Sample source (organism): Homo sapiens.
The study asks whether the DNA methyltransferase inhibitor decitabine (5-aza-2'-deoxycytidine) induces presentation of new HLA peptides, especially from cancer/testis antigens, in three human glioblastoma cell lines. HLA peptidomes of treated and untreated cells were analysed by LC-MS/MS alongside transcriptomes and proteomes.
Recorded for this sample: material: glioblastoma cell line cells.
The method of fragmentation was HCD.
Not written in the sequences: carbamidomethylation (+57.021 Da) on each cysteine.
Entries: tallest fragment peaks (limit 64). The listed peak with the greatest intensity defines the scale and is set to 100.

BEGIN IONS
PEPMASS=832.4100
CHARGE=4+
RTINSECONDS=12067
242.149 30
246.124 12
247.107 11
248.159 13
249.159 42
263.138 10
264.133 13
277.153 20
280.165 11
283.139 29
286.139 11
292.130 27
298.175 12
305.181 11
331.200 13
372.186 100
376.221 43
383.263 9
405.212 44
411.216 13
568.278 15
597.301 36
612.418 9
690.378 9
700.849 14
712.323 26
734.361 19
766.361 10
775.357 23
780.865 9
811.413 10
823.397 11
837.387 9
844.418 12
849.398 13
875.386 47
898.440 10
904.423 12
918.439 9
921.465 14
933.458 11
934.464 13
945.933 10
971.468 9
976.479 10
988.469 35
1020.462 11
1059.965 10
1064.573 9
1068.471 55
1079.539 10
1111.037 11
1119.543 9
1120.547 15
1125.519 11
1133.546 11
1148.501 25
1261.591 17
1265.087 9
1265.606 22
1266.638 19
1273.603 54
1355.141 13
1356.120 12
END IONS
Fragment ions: {"248.159": "y(2)", "411.216": "y(3)", "597.301": "y(4)", "712.323": "y(5)", "875.386": "y(6)", "988.469": "y(7)", "1148.501": "y(8)", "1261.591": "y(9)", "1068.471": "y(16)^2", "1273.603": "y(20)^2", "849.398": "y(20)^3", "1355.141": "y(21)^2", "376.221": "b(3)", "1059.965": "y(16)-NH3^2", "1265.087": "y(20)-NH3^2", "280.165": "internal-PSL-H2O", "298.175": "internal-PSL", "405.212": "internal-YLQ"}
Shortlist:
#1 IVYLQYPSLIPHHQCSQLCLYDWYTK isolated at M+1, 0.90
Modified residues: only the fixed ones
Calculated monoisotopic mass: 3324.6100 Da
Explained intensity: 40%
Backbone bonds with an ion: 12 of 25
Stretches of unproven order: I1-Y3, L4-Q5, P7-I10, P11-Q17, T25-K26